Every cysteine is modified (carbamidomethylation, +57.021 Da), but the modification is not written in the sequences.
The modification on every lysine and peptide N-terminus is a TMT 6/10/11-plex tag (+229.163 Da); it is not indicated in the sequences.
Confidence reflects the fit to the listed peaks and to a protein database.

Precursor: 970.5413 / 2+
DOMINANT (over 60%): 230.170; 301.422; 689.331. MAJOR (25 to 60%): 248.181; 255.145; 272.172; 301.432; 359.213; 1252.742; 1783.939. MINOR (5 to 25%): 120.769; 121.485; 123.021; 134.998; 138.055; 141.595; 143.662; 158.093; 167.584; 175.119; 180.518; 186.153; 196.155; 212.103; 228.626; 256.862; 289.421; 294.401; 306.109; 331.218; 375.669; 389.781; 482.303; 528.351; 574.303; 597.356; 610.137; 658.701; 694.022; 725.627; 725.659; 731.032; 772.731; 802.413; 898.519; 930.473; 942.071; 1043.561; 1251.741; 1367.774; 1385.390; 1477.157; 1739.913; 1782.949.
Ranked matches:
#1 ENTDIQLTVTGPGIPR (99%)
Modifications: only the fixed ones; Formula: C81[13C]4H143N22[15N]O28; Error: +5.3 ppm; Explained intensity: 43%; Bond coverage: 8 of 15; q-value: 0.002; Protein's organism: Mus musculus; Precursor neutral mass: 1939.068 Da; Order not shown by the fragments: N2-T3, T8-I14
Peak identities: y(1)-NH3 = 158.09, y(1) = 175.12, internal GPG = 212.10, tag ion = 230.17, y(2)-NH3 = 255.15, y(2) = 272.17, a(1) = 331.22, b(1) = 359.21, b(3) = 574.30, b(4) = 689.33, b(5) = 802.41, b(6) = 930.47, b(7) = 1043.56, y(12) = 1251.74

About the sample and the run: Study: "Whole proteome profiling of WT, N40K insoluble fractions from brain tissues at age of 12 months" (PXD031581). The sample analysed here came from Mus musculus. Insoluble proteome of hippocampus from 12-month-old wild-type and N40K transgenic mice (splicing-related Alzheimer's disease model) was profiled to find protein changes in insoluble fractions. Samples were TMT-multiplexed and fractionated by basic pH reverse-phase chromatography before LC-MS/MS. The proteins had been digested by trypsin. Fragmentation by HCD; spectra measured on Q Exactive HF.